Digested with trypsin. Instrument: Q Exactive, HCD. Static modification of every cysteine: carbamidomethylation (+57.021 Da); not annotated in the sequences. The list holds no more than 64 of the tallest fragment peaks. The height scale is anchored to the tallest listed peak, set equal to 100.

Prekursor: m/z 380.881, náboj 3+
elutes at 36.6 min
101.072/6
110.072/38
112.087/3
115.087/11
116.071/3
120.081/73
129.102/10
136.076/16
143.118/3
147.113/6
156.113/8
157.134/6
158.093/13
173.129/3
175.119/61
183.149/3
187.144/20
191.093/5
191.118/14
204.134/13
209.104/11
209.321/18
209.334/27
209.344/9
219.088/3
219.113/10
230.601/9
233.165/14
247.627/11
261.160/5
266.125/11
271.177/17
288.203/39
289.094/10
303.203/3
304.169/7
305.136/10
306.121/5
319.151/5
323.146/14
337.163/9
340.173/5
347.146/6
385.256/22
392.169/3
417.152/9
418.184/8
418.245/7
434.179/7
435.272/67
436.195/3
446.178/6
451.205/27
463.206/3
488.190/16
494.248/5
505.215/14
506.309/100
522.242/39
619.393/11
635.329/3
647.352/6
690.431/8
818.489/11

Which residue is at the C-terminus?
Arginine [R].

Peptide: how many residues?
Residues: 10.

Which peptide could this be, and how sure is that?
NAHQALAFLR - 99%

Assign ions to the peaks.
101.072 is imm. Q | 110.072 is imm. H | 112.087 is imm. R-NH3 | 120.081 is imm. F | 158.093 is a2 | 175.119 is y1 | 191.118 is internal AF-CO | 209.104 is internal AH | 219.113 is internal AF | 233.165 is internal FL-CO | 261.160 is internal FL | 266.125 is internal HQ | 271.177 is y2-NH3 | 288.203 is y2 | 305.136 is b3-H2O | 306.121 is b3-NH3 | 323.146 is b3 | 337.163 is internal AHQ | 418.245 is y3-NH3 | 434.179 is b4-NH3 | 435.272 is y3 | 451.205 is b4 | 494.248 is a5 | 505.215 is b5-NH3 | 506.309 is y4 | 522.242 is b5 | 619.393 is y5 | 635.329 is b6 | 690.431 is y6 | 818.489 is y7

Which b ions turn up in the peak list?
b3, b4, b5 and b6.

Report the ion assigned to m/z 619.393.
m/z 619.393 is due to y5, that is, the last 5 residues (LAFLR), charge 1+.